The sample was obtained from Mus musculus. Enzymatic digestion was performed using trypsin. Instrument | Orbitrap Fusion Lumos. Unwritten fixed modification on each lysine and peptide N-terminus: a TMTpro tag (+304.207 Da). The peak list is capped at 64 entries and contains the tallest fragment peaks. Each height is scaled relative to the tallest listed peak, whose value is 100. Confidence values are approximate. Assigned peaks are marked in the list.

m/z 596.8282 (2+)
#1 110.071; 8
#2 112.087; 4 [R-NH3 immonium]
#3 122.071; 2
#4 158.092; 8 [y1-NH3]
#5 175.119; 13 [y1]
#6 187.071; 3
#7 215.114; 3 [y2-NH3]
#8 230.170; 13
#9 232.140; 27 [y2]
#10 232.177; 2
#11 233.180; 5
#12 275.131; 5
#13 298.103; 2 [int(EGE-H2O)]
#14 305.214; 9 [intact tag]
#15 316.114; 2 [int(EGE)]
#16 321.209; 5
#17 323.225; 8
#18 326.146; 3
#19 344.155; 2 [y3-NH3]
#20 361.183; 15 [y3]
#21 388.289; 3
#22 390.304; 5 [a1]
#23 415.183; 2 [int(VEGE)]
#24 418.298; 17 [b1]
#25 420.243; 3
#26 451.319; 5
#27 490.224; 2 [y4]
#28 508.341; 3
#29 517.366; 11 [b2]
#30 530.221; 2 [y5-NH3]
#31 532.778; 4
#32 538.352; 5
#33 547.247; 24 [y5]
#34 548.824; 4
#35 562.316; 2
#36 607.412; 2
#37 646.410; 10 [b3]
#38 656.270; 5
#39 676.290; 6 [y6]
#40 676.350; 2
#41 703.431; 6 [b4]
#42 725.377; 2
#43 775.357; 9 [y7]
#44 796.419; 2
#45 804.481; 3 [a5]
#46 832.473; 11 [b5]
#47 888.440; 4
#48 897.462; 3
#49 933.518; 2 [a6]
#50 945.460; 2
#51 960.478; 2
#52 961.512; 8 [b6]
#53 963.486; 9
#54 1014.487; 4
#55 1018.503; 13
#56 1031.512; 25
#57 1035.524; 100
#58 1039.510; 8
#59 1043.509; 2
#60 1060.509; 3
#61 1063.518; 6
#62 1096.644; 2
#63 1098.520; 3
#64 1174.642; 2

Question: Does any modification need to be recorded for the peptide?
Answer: No, there is none to report.

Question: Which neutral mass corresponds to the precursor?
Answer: Using (m/z − 1.00728) × 2, the mass is 1191.642 Da.

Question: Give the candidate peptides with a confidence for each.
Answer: LVEGEEGR
Probability: 99%

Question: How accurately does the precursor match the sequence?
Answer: Calc. m/z 596.8283, error -0.1 ppm.

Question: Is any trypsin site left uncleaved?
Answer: None were missed.